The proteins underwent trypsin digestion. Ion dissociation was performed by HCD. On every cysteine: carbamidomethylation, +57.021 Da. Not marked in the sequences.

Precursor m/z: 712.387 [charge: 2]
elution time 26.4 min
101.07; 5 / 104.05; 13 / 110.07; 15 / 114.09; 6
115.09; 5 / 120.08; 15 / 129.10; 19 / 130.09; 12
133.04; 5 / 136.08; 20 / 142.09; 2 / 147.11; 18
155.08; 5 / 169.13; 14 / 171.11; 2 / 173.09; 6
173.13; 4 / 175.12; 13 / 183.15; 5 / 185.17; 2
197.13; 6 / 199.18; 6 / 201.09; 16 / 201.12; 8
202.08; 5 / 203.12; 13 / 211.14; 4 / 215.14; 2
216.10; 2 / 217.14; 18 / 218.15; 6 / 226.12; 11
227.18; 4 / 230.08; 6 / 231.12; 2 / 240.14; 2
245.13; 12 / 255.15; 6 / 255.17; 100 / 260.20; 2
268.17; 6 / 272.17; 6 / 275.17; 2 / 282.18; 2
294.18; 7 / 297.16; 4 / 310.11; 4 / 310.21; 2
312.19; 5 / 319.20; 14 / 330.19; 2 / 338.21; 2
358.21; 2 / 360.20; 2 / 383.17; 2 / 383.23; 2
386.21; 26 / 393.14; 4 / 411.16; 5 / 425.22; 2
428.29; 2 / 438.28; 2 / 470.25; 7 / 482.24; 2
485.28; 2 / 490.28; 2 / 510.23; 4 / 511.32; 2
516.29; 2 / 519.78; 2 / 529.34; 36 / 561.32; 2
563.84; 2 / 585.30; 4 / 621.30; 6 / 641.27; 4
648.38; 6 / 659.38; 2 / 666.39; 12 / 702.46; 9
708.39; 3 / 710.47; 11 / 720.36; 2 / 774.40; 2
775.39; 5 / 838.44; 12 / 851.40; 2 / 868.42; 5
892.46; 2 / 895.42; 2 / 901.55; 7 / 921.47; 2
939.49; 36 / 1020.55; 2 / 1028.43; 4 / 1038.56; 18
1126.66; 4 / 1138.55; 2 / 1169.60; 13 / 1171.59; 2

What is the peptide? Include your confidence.
  (ac)-VIMVTGDHPITAK - confident

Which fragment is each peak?
104.05 -> immonium M, 110.07 -> immonium H, 114.09 -> a1, 129.10 -> y1-H2O, 130.09 -> y1-NH3, 142.09 -> b1, 147.11 -> y1, 155.08 -> internal TA-H2O, 173.09 -> internal TA, 183.15 -> internal PI-CO, 197.13 -> internal IT-H2O, 201.12 -> y2-NH3, 203.12 -> internal MV-CO, 211.14 -> internal PI, 215.14 -> internal IT, 217.14 -> internal IM-CO, 218.15 -> y2, 227.18 -> a2, 231.12 -> internal MV, 245.13 -> internal IM, 255.17 -> b2, 294.18 -> internal PIT-H2O, 310.11 -> internal GDH, 312.19 -> internal PIT, 319.20 -> y3, 358.21 -> a3, 383.23 -> internal PITA, 386.21 -> b3, 411.16 -> internal TGDH, 470.25 -> y9^2, 485.28 -> b4, 511.32 -> y5-H2O, 519.78 -> y10^2, 529.34 -> y5, 585.30 -> y11^2, 648.38 -> y6-H2O, 666.39 -> y6, 838.44 -> y8, 939.49 -> y9, 1020.55 -> y10-H2O, 1038.56 -> y10, 1169.60 -> y11

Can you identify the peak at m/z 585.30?
m/z 585.30 corresponds to y11^2, i.e. the last 11 residues (MVTGDHPITAK), charge 2+.

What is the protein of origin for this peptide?
Sodium/potassium-transporting ATPase subunit alpha-1 (ATP1A1, P05023), residues 613 to 625; number of other genes with the same peptide: 5.